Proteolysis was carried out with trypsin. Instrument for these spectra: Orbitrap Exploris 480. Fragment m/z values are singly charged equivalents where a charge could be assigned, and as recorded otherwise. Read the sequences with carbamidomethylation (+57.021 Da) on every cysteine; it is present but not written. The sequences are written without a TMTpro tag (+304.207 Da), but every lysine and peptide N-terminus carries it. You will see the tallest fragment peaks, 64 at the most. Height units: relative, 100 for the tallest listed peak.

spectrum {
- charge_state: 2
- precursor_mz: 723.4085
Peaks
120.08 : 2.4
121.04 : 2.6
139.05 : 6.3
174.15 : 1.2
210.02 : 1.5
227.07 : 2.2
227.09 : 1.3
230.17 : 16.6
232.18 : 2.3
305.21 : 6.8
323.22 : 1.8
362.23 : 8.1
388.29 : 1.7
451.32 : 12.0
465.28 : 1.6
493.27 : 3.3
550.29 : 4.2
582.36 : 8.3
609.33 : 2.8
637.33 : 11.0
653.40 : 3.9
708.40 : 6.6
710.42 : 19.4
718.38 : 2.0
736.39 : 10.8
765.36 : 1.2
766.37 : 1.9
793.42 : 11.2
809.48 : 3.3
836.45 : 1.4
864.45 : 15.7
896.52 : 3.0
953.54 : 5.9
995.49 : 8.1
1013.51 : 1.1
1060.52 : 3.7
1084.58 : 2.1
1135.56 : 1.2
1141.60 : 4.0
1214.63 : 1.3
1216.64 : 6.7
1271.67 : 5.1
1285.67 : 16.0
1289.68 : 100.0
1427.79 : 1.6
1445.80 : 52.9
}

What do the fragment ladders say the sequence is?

The neutral mass calculated from the precursor m/z 723.4085 and charge 2+ is 1444.802 Da.

The y-ion series, read from the C-terminus, with a start of 19.018 (water plus a proton):
y1 451.32: +432.30 = K(+304.21)
y2 582.36: +131.04 = M
y3 653.40: +71.04 = A
y4 710.42: +57.02 = G
y5 809.48: +99.06 = V
y6 896.52: +87.04 = S
y7 953.54: +57.02 = G
y8 1084.58: +131.04 = M
End of the y ladder to MH+: 361.23 = G with the terminal +304.21

b series (read from the N-terminus; start 1.007, a proton):
b1 362.23: +361.22 = G with the terminal +304.21
b2 493.27: +131.04 = M
b3 550.29: +57.02 = G
b4 637.33: +87.04 = S
b5 736.39: +99.06 = V
b6 793.42: +57.03 = G
b7 864.45: +71.03 = A
b8 995.49: +131.04 = M
MH+ minus water minus the last b ion: 432.31 = K(+304.21)

The matching sequence is GMGSVGAMK, which has a calculated mass of 1444.803 Da.

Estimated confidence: high
Fragment assignments: y1 at 451.32; y2 at 582.36; y3 at 653.40; y4 at 710.42; y5 at 809.48; y6 at 896.52; y7 at 953.54; y8 at 1084.58; b1 at 362.23; b2 at 493.27; b3 at 550.29; b4 at 637.33; b5 at 736.39; b6 at 793.42; b7 at 864.45; b8 at 995.49; b5-H2O at 718.38; a2 at 465.28; a4 at 609.33; a5 at 708.40; a7 at 836.45; p at 1445.80; whole tag at 305.21